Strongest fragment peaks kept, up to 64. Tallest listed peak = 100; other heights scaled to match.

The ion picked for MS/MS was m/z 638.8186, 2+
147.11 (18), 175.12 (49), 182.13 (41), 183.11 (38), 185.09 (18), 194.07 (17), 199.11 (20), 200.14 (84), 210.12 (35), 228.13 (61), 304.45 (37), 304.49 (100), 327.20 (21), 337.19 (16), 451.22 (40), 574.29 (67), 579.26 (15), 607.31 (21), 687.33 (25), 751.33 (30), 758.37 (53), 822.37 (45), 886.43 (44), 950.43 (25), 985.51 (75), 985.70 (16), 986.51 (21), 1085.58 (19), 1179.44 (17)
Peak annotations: y(1) +R at 175.12; y(4) +EQM[Oxidation] at 579.26; y(6) +TA at 751.33; y(7) +A at 822.37; y(8) +Q at 950.43; b(2) +QV at 228.13; b(3) +V at 327.20; y(8)-CH4SO at 886.43; b(2)-H2O at 210.12; a(2) at 200.14
First choice: QVVQATAEQM[Oxidation]R
Reliability: confident, 99%
Not ruled out: n/a
Modifications: oxidation on M10
Elemental formula: C51H89N17O19S
Error: -1.2 ppm
Intensity explained: 38%
Backbone bonds with an ion: 6 of 10
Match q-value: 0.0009
From protein: Ubiquitin-associated protein 2 (UBAP2, Q5T6F2)
Residues: 30-40
Protein's organism: Homo sapiens
Precursor neutral mass: 1275.623 Da

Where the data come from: Source organism: Homo sapiens. The sample: material: cells; extract: streptavidin pull-down of biotinylated proteins. Protein cleavage by trypsin. Instrument used: Q Exactive HF. Multiply charged fragments may be listed at their singly charged m/z, since the data were charge-deconvoluted.